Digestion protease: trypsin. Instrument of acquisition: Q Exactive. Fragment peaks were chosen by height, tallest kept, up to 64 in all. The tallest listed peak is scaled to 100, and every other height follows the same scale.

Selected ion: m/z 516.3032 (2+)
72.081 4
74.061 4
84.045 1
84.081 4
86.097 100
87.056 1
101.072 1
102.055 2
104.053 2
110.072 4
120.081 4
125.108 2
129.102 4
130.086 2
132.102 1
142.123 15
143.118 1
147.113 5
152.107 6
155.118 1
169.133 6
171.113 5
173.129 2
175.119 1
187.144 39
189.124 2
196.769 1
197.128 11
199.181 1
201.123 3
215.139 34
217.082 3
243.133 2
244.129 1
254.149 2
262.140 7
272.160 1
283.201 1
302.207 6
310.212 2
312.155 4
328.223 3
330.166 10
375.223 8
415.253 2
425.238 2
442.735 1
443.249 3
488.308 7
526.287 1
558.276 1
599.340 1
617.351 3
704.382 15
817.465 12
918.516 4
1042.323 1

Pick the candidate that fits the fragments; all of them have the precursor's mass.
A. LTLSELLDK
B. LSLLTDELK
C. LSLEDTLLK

Option: A; peptide: LTLSELLDK. Count the b and y ions that match: 11 for A, 3 for B and 5 for C.

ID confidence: near certain
Fragment ions: 74.061 [T immonium], 84.045 [E-H2O immonium], 84.081 [K-NH3 immonium], 86.097 [L/I immonium], 102.055 [E immonium], 129.102 [y1-H2O], 130.086 [y1-NH3], 147.113 [y1], 173.129 [internal LS-CO], 187.144 [a2], 197.128 [b2-H2O], 201.123 [internal LS], 215.139 [b2], 217.082 [internal SE], 243.133 [internal EL], 244.129 [y2-H2O], 262.140 [y2], 310.212 [b3-H2O], 312.155 [internal LSE-H2O], 328.223 [b3], 330.166 [internal LSE], 375.223 [y3], 415.253 [b4], 443.249 [internal LSEL], 488.308 [y4], 526.287 [b5-H2O], 599.340 [y5-H2O], 617.351 [y5], 704.382 [y6], 817.465 [y7], 918.516 [y8]